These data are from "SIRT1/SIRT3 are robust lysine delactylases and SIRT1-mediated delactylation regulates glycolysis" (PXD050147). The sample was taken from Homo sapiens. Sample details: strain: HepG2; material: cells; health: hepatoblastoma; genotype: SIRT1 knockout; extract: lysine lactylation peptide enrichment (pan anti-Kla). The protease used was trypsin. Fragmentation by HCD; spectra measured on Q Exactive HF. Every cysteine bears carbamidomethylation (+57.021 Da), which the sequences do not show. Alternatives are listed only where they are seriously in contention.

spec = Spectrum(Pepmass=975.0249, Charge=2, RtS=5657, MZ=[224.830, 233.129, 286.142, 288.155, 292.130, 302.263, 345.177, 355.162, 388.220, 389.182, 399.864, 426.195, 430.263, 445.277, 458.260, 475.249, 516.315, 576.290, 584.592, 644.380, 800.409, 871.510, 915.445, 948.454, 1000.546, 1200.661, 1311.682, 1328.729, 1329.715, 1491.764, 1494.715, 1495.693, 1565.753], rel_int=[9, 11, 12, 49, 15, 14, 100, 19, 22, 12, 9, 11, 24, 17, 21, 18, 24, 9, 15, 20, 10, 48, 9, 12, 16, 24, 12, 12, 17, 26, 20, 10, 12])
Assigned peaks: 445.277 is y4; 516.315 is y5; 644.380 is y6; 871.510 is y9; 1000.546 is y10; 1200.661 is y12; 1328.729 is y13; 1491.764 is y14; 288.155 is b2; 345.177 is b3; 458.260 is b4; 1311.682 is y13-NH3; 430.263 is a4; 292.130 is int(YQ)
Proposed peptide: SK(lac)GIYQSLEGAVQAGQLK
Est. probability: 75%